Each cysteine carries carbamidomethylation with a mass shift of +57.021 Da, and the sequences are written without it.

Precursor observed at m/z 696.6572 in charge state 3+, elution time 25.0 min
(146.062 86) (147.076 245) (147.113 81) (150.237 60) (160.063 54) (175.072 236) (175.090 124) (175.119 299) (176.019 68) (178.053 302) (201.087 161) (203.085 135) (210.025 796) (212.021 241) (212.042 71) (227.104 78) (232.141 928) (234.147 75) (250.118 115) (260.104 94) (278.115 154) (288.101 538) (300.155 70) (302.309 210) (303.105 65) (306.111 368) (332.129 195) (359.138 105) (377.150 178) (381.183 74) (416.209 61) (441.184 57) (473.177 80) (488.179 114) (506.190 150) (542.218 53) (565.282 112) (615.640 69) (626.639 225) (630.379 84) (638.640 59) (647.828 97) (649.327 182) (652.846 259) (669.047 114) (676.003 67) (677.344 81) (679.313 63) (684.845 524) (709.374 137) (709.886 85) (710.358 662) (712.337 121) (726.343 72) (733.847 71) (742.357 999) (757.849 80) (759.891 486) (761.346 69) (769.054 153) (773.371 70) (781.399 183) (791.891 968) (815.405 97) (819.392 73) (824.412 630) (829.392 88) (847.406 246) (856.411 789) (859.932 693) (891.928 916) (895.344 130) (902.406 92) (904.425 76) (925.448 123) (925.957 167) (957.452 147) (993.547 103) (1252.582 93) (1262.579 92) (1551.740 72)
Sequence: SSMAEVDAAM(+15.99)AARPHSIDGR
Conf.: 99%
Runners-up: none
Modified residues: oxidation on M10 | Molecular formula: C83H138N28O31S2 | Theoretical neutral mass: 2086.9524 Da | Precursor error: -1.3 ppm | Intensity explained: 69% | From protein: Heterogeneous nuclear ribonucleoproteins A2/B1 (HNRNPA2B1, P22626) | Location: 70-89 | Protein's organism: Homo sapiens | Cleavage: one end was not made by the enzyme
Peak labels: a2 at 147.076, b2 at 175.072, internal-MA-28 at 175.090, y1 at 175.119, internal-AE at 201.087, internal-MA at 203.085, y2 at 232.141, a3 at 278.115, b3-18 at 288.101, internal-AEV at 300.155, b3 at 306.111, internal-MAE at 332.129, b4-18 at 359.138, b4 at 377.150, b5-18 at 488.179, b5 at 506.190, y18^3 at 638.640, y12^2 at 649.327, y13-64^2 at 652.846, y13^2 at 684.845, y14-64^2 at 710.358, y14-17^2 at 733.847, y14^2 at 742.357, y15-64^2 at 759.891, y7 at 781.399, y15^2 at 791.891, y16-64^2 at 824.412, y16-18^2 at 847.406, y16^2 at 856.411, y17-64^2 at 859.932, y17^2 at 891.928, y18-64^2 at 925.448, y18-64^2 M+1 at 925.957, y18^2 at 957.452

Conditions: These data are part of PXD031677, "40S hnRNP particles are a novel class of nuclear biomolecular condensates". The sample derives from Homo sapiens. The proteins had been digested by trypsin.